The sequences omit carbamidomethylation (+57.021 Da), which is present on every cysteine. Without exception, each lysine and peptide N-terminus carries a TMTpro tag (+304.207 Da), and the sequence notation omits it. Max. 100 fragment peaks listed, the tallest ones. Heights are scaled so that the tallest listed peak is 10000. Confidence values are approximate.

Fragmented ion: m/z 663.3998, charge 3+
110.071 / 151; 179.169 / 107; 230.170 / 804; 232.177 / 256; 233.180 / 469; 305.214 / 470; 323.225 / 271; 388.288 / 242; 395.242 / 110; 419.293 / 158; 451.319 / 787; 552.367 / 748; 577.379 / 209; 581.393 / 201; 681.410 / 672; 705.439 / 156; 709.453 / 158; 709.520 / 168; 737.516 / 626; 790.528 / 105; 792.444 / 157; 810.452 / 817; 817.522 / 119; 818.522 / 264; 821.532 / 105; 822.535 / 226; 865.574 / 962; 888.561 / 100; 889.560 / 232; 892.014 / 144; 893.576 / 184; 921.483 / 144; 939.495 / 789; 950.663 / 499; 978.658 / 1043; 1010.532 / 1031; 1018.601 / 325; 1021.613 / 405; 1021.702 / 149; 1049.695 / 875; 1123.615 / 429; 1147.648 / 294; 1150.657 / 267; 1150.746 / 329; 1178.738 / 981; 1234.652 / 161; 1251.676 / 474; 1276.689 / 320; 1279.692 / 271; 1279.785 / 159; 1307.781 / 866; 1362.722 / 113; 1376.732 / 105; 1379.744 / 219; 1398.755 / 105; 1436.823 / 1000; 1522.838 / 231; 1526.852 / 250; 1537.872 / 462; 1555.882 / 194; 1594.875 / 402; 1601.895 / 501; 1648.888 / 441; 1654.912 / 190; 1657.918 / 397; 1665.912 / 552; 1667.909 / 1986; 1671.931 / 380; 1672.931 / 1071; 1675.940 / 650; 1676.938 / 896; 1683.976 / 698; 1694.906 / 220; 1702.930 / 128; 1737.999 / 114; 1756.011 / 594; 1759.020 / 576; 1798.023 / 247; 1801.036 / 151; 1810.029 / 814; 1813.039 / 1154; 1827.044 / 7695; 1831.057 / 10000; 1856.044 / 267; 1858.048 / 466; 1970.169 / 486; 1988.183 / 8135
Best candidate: KQLAEEETK
Assignment confidence: 99%
Runners-up: none
Calculated monoisotopic mass: 1987.1771 Da
Share of listed intensity explained: 37%
Bonds covered: 8 of 8
Observed mass: 1987.178 Da
Peak identities: 305.214 cleaved tag | 451.319 y1 | 552.367 y2 | 681.410 y3 | 709.520 a1 | 737.516 b1 | 792.444 y4-H2O | 810.452 y4 | 865.574 b2 | 921.483 y5-H2O | 939.495 y5 | 950.663 a3 | 978.658 b3 | 1010.532 y6 | 1021.702 a4 | 1049.695 b4 | 1123.615 y7 | 1150.746 a5 | 1178.738 b5 | 1234.652 y8-NH3 | 1251.676 y8 | 1279.785 a6 | 1307.781 b6 | 1436.823 b7 | 1537.872 b8 | 1988.183 prec

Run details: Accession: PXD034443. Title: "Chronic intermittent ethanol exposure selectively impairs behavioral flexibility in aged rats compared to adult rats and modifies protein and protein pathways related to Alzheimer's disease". Sample from Rattus norvegicus. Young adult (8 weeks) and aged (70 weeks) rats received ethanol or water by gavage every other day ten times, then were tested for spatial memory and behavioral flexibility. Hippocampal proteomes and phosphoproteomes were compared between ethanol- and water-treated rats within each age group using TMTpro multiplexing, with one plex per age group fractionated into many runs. Conditions of this sample: material: hippocampus; time: aged (70 weeks old at start); tmt mix: ethanol gavage and water gavage rats; fraction: 3. The protease used was trypsin. The instrument in this experiment was Q Exactive HF.